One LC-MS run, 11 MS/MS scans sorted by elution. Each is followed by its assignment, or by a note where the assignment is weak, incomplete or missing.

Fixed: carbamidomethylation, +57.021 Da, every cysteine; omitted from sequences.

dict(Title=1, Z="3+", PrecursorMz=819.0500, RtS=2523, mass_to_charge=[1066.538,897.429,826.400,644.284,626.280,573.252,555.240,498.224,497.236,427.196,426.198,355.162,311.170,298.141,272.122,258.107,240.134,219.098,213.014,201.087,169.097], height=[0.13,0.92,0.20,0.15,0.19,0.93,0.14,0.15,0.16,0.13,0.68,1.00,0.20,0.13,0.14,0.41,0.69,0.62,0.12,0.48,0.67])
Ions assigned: no ion series assigned
ID: none found

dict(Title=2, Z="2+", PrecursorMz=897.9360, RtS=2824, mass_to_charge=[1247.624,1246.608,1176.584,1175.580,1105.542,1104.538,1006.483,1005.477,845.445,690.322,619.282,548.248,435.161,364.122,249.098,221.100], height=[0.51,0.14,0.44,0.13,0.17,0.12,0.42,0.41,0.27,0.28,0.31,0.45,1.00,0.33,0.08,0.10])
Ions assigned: no ion series assigned
ID: no reliable match

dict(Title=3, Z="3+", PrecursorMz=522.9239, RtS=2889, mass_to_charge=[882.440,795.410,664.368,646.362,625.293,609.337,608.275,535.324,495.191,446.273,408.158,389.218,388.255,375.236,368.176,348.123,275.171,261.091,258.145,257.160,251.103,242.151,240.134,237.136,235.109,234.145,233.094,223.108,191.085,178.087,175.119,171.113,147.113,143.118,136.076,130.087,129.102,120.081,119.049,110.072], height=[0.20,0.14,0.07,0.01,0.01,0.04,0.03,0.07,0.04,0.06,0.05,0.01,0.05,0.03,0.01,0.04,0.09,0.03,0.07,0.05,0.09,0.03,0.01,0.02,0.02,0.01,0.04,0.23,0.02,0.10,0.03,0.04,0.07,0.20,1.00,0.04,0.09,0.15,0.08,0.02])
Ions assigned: no ion series assigned
ID: no confident match
Several fragments fit a peptide of similar m/z: YSMEFIQK, 2+, precursor 523.25. Ions: y1 147.113, b2 251.103, y2 275.171, y3 388.255, y4 535.324, y5 664.368, y6 795.410, y7 882.440

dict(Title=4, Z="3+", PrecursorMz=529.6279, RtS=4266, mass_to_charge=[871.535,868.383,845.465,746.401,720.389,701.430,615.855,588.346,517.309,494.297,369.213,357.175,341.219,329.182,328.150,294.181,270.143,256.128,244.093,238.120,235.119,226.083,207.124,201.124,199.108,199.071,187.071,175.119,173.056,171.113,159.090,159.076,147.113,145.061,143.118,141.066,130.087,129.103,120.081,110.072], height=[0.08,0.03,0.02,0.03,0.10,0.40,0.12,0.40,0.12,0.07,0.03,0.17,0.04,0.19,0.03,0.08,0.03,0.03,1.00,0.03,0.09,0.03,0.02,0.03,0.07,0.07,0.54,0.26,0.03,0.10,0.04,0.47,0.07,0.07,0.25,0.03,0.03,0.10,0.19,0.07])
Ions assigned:
y1: 175.119
y11^2: 615.855
b2: 187.071
b3: 244.093
b4: 357.175
y6-NH3: 746.401
y7-NH3: 845.465
b3-H2O: 226.083
a2: 159.076
a4: 329.182
internal GI-CO: 143.118
internal GI: 171.113
internal PT: 199.108
internal VT: 201.124
internal PTG-H2O: 238.120
internal PTG: 256.128
internal GIPT: 369.213
ID: DAGIPTGLVTMSLRR - 70%; else something unlisted - 30%

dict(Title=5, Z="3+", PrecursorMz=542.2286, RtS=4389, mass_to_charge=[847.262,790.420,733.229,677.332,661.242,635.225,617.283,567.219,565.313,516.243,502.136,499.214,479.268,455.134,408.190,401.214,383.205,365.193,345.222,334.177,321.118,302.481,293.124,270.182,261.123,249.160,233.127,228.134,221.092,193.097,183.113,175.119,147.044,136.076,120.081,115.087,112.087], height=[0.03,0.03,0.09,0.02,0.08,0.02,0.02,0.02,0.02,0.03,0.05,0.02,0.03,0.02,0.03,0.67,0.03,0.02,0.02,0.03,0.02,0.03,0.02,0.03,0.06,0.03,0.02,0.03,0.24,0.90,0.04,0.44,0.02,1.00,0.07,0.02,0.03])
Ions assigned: no ion series assigned
ID: unassigned

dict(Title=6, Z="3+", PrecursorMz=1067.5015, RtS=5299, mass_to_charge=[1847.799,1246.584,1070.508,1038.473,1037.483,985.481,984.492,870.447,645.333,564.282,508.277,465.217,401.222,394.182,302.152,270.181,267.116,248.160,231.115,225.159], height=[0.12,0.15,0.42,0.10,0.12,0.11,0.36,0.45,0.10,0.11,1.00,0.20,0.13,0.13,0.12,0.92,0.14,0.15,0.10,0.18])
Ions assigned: no ion series assigned
ID: no confident match

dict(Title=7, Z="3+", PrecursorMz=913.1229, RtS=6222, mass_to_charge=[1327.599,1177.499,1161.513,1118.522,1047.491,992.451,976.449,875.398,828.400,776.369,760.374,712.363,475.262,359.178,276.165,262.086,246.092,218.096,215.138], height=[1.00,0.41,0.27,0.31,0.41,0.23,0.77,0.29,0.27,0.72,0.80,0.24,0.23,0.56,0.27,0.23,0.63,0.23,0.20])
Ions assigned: no ion series assigned
ID: no reliable match

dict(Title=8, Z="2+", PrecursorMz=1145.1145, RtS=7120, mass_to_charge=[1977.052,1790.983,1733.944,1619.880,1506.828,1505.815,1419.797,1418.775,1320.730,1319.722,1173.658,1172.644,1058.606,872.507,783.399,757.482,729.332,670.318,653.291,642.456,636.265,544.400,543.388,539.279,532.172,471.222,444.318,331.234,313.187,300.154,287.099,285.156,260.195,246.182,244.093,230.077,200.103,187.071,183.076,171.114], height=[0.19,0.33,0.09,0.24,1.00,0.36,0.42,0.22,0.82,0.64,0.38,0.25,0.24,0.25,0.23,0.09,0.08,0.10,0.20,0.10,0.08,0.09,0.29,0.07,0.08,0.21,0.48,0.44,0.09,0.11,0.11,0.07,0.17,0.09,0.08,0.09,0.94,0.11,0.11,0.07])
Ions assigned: no ion series assigned
ID: unassigned

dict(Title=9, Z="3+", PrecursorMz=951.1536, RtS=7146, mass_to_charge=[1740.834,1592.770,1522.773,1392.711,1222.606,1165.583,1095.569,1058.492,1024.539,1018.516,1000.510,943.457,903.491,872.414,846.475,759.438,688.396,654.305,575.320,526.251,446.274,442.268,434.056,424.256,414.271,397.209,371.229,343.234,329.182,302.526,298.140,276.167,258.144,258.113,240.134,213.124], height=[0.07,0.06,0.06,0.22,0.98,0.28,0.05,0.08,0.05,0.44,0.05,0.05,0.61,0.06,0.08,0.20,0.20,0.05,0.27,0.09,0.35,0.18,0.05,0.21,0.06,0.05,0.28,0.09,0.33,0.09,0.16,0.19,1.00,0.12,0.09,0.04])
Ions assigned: no ion series assigned
ID: no confident match

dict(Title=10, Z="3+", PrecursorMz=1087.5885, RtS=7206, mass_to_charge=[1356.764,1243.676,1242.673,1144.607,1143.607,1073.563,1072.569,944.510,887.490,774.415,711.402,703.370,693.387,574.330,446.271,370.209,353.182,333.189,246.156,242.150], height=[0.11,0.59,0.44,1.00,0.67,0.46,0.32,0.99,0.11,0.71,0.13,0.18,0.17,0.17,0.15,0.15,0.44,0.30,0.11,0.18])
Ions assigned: no ion series assigned
ID: unassigned

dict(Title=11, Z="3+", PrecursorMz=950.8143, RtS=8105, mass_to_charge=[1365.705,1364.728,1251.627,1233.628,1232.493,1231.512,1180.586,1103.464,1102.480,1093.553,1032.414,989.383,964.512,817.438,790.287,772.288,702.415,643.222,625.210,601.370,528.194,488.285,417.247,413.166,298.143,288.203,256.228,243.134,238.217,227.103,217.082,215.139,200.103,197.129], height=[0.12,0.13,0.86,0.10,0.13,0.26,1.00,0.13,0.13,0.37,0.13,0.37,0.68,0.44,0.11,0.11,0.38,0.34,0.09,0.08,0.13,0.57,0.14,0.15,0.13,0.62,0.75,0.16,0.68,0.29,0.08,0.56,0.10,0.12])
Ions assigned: no ion series assigned
ID: no confident match

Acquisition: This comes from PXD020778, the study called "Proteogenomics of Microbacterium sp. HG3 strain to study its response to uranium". Organism(s): Microbacterium sp. Conditions of this sample: strain: HG3. The proteins underwent trypsin digestion. Spectrometer: Q Exactive HF.